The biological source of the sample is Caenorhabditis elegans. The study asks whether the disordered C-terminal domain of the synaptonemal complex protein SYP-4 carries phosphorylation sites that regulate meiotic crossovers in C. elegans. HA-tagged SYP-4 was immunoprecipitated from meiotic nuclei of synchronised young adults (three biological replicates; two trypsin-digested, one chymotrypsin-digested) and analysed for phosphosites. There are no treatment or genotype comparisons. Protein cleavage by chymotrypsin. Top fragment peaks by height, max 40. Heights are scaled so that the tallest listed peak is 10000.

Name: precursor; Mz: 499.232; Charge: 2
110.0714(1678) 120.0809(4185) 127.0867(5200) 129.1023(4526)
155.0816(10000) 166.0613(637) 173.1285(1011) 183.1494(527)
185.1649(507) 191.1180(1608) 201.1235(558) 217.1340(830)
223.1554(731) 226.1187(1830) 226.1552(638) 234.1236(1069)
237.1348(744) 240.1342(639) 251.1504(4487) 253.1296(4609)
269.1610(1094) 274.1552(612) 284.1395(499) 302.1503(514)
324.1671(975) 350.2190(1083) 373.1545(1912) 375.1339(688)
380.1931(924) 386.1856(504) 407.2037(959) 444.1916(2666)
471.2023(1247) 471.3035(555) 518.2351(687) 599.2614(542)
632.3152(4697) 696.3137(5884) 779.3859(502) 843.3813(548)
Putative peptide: GPFPQM(+15.99)APH
Estimated confidence: almost certain, 99%
Alternatives: none
PTMs: oxidation on M6 | Monoisotopic mass: 996.4487 Da | Cleavages seen: 6 of 8 | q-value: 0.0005 | Neutral mass: 996.449 Da | Cleavage: one end was not made by the enzyme
Marked peaks: Imm-H = 110.0714, Imm-F = 120.0809, a2 = 127.0867, b2 = 155.0816, int(PQ) = 226.1187, y2 = 253.1296, a3 = 274.1552, b3-H2O = 284.1395, b3 = 302.1503, y3 = 324.1671, int(PQM(+15.99)) = 373.1545, y4-CH4SO = 407.2037, int(PQM(+15.99)A) = 444.1916, y4 = 471.2023, y5 = 599.2614, y6-CH4SO = 632.3152, y6 = 696.3137, y7-CH4SO = 779.3859, y7 = 843.3813